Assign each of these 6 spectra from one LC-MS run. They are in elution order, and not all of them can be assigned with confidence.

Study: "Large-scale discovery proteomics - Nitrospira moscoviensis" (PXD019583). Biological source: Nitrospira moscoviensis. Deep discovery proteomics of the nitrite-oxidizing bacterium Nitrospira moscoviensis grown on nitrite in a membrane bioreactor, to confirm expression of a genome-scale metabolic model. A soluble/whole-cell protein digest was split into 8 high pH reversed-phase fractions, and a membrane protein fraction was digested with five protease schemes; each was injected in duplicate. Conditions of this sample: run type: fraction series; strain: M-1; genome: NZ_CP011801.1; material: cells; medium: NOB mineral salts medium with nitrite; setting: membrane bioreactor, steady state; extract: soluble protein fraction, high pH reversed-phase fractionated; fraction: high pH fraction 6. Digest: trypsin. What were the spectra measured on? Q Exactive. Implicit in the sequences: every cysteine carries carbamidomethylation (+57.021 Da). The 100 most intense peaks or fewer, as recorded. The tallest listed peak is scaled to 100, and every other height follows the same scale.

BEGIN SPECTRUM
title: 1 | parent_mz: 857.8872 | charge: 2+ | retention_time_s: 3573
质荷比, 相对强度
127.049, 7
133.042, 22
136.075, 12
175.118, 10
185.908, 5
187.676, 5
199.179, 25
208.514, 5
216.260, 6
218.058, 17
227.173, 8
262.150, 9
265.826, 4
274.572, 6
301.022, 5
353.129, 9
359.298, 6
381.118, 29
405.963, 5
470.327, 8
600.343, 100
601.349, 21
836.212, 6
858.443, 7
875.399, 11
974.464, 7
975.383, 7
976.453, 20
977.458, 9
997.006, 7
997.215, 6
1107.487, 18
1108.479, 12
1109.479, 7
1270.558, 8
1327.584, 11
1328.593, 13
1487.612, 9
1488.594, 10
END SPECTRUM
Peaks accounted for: 175.12: y1 +R; 262.15: y2 +S; 600.34: y5 +PQL; 875.40: y7 +CD; 976.45: y8 +T; 1107.49: y9 +M; 1270.56: y10 +Y; 1327.58: y11 +G; 1487.61: y12 +C; 227.17: b2 +LI; 199.18: a2; 218.06: int CG; 381.12: int CGY; 133.04: C(cam) immonium; 136.08: Y immonium; 601.35: y5 isotope; 977.46: y8 isotope; 1328.59: y11 isotope
Candidate peptides: {"LICGYMTCDPQLSR via the M+1 peak": 0.99}
Explained intensity: 71%

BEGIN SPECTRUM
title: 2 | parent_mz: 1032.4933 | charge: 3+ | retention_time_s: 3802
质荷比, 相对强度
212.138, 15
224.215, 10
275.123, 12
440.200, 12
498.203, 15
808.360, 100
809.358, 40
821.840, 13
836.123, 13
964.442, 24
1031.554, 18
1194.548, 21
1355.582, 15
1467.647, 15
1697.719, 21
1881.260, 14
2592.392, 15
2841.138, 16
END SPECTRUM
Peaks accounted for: 808.36: y7; 964.44: y9 +GV; 1194.55: y11 +TE; 1467.65: y13 +LC; 1697.72: y15 +DN(deam); 212.14: b2-H2O; 809.36: y7 isotope
Candidate peptides: {"KTQPMTGMPLALKDN(deam)LCTEGVPTTCSSR via the M+1 peak": 0.45, "KTQPMTGMPLALKDNLCTEGVPTTCSSR via the M+2 peak": 0.15}

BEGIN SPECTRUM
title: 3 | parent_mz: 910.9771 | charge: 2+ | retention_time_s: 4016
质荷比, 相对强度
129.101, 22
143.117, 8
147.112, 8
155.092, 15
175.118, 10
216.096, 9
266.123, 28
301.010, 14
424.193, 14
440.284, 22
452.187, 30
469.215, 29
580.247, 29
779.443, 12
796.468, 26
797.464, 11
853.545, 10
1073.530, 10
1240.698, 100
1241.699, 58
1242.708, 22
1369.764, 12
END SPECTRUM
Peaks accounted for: 175.12: y1 +R; 796.47: y7; 1240.70: y11; 452.19: b4; 580.25: b5 +Q; 779.44: y7-NH3; 424.19: a4; 266.12: int QH; 1241.70: y11 isotope; 1242.71: y11 2nd isotope
Candidate peptides: {"DAQHQPLSFPPIINSR via the M+1 peak": 0.90}
Explained intensity: 66%

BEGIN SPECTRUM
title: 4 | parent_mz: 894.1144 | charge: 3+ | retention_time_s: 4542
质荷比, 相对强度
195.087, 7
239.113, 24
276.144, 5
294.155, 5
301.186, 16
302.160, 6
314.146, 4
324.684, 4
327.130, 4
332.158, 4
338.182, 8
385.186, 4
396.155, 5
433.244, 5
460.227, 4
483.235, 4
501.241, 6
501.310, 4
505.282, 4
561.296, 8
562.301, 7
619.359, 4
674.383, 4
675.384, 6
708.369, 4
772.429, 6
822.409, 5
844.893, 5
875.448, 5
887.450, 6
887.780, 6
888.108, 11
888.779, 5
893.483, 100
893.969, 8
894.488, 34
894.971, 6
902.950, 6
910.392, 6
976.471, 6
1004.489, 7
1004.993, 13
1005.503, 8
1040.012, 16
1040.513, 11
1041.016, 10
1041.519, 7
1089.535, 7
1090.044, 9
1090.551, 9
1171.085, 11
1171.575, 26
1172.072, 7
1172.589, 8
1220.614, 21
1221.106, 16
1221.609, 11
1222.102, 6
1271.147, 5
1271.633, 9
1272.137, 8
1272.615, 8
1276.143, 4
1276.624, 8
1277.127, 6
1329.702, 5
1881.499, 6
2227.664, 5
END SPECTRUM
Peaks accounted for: 1004.49: y19^2+; 1040.01: y20^2+ +A; 1089.54: y21^2+ +V; 1171.09: y22^2+ +Y; 1220.61: y23^2+ +V; 1271.15: y24^2+ +T; 239.11: b2 +HT; 338.18: b3 +V; 501.24: b4 +Y; 875.45: b8; 708.37: y13-NH3^2+; 483.24: b4-H2O; 1171.58: b11-H2O; 844.89: b17-NH3^2+; 887.45: precursor-H2O^3+; 433.24: int VYVA; 887.78: precursor-H2O^3+ isotope; 888.11: precursor-H2O^3+ 2nd isotope; 1004.99: y19^2+ isotope; 1005.50: y19^2+ 2nd isotope; 1040.51: y20^2+ isotope; 1041.02: y20^2+ 2nd isotope; 1041.52: y20^2+ 3rd isotope; 1090.04: y21^2+ isotope; 1090.55: y21^2+ 2nd isotope; 1221.11: y23^2+ isotope; 1221.61: y23^2+ 2nd isotope; 1222.10: y23^2+ 3rd isotope
Candidate peptides: {"HTVYVAGFGEQGSPAGFSALEELRR via the M+2 peak": 0.90}
Explained intensity: 43%

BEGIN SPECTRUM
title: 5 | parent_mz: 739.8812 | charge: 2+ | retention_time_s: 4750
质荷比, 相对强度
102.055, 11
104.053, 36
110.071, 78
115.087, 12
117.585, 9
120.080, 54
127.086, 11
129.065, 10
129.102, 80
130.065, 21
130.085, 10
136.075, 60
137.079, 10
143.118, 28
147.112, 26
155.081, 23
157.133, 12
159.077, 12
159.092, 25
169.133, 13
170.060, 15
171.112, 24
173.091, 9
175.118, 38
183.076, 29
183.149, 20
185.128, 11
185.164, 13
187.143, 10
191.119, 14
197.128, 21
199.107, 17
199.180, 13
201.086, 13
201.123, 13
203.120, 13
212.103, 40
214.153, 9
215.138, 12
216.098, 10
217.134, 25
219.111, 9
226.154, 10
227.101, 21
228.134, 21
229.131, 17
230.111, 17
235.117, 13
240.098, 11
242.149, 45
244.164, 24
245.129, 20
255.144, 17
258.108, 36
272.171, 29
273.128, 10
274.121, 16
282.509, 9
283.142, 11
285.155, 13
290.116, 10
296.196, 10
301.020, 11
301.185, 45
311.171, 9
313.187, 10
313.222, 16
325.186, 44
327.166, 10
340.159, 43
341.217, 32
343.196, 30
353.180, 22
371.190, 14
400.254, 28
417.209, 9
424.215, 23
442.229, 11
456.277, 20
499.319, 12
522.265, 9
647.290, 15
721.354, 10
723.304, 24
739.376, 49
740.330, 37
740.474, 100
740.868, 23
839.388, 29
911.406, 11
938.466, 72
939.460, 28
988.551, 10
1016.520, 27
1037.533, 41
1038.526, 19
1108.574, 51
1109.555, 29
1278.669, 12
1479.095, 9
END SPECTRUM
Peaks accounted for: 175.12: y1 +R; 272.17: y2 +P; 522.27: y4 +SY; 839.39: y6 +VW(diox); 938.47: y7 +V; 1037.53: y8 +V; 1108.57: y9 +A; 1278.67: y11 +GL; 201.09: b2 +EA; 258.11: b3 +G; 371.19: b4 +L; 442.23: b5 +A; 255.14: y2-NH3; 723.30: y5-NH3; 183.08: b2-H2O; 240.10: b3-H2O; 353.18: b4-H2O; 424.22: b5-H2O; 102.06: a1; 173.09: a2; 230.11: a3; 343.20: a4; 242.15: int AGL; 313.19: int AGLA; 341.22: int GLAV; 417.21: int VVW(diox); 136.08: Y immonium; 159.09: W immonium; 137.08: Y immonium isotope
Candidate peptides: {"EAGLAVVVW(diox)SYPR": 0.90}
Explained intensity: 33%

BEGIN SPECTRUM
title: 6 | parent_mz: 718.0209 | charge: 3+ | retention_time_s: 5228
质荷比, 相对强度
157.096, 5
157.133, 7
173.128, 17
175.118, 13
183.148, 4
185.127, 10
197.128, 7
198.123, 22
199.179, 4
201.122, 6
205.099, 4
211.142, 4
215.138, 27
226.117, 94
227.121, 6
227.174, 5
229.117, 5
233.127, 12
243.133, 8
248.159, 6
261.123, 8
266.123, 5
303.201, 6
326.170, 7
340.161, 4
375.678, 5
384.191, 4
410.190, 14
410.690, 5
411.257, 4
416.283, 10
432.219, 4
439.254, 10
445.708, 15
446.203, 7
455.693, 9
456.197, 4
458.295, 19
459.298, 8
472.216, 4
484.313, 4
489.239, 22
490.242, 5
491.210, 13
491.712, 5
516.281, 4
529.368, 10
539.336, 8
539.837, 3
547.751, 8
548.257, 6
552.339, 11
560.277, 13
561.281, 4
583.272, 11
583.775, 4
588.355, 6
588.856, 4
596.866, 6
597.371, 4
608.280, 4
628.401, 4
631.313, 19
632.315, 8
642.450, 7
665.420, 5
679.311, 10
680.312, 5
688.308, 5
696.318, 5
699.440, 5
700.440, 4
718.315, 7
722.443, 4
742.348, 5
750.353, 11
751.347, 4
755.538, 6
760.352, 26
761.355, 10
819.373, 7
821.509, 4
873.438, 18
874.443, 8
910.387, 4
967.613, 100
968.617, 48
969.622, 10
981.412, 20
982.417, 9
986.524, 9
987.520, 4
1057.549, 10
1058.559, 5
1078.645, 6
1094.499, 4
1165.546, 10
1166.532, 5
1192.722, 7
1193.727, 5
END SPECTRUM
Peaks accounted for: 175.12: y1 +R; 432.22: y3 +QE; 489.24: y4 +G; 560.28: y5 +A; 631.31: y6 +A; 760.35: y7 +E; 873.44: y8 +L; 986.52: y9 +L; 1057.55: y10 +A; 266.12: b2 +HQ; 608.28: b5 +LDN; 679.31: b6 +A; 340.16: b6^2+; 750.35: b7 +A; 375.68: b7^2+; 910.39: b8 +C; 455.69: b8^2+; 981.41: b9 +A; 491.21: b9^2+; 1094.50: b10 +L; 547.75: b10^2+; 1165.55: b11 +A; 583.27: b11^2+; 472.22: y4-NH3; 742.35: y7-H2O; 456.20: b8^2+ isotope; 490.24: y4 isotope; 491.71: b9^2+ isotope; 548.26: b10^2+ isotope; 561.28: y5 isotope; 583.78: b11^2+ isotope; 632.32: y6 isotope; 680.31: b6 isotope; 761.36: y7 isotope; 874.44: y8 isotope; 982.42: b9 isotope; 987.52: y9 isotope; 1058.56: y10 isotope
Candidate peptides: {"HQLDNAACALALLEAAGQER via the M+1 peak": 0.99}
Explained intensity: 33%